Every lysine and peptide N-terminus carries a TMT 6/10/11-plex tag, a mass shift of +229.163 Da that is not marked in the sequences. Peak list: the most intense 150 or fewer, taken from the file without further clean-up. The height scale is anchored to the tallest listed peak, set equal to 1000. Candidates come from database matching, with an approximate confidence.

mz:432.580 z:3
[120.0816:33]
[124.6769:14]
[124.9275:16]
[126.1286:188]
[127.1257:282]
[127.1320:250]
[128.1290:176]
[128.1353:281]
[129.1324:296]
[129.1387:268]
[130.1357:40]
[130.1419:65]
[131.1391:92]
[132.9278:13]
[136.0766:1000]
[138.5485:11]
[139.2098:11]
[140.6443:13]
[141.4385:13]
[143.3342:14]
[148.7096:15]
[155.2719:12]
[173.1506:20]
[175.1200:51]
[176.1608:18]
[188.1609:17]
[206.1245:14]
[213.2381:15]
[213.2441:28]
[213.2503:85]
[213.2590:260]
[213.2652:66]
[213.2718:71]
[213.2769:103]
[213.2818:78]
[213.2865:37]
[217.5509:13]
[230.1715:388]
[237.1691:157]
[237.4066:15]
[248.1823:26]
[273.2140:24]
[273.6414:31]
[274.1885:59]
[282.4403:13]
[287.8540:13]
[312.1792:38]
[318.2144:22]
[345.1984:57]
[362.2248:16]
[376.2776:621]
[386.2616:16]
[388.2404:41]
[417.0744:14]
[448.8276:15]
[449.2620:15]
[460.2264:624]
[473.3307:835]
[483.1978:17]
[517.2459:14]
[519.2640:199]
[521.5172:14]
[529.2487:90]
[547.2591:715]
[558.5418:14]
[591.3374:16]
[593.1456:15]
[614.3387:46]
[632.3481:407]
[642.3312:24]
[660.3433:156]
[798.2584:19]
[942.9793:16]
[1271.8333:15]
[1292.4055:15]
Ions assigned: 376.2776 -> y1 | 473.3307 -> y2 | 237.1691 -> y2++ | 345.1984 -> b1 | 460.2264 -> b2 | 547.2591 -> b3 | 660.3433 -> b4 | 529.2487 -> b3-H2O | 642.3312 -> b4-H2O | 519.2640 -> a3 | 632.3481 -> a4 | 136.0766 -> imm(Y) | 230.1715 -> tag ion | 126.1286 -> reporter ion | 127.1257 -> reporter ion | 127.1320 -> reporter ion | 128.1290 -> reporter ion | 128.1353 -> reporter ion | 129.1324 -> reporter ion | 129.1387 -> reporter ion | 130.1357 -> reporter ion | 130.1419 -> reporter ion | 131.1391 -> reporter ion
Candidate: DDSLYPK 0.99
Theoretical neutral mass: 1294.7175 Da | Share of listed intensity explained: 82% | Bond coverage: 6 of 6 | Measured neutral mass: 1294.718 Da | Order not fixed by the main ion series: none

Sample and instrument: Sample details: organism: Eulimnogammarus verrucosus; material: whole body; setting: lake littoral, field collected. The peptides result from digestion with trypsin. These spectra were measured on Q Exactive HF. Note that fragments of known charge are reported as if singly charged.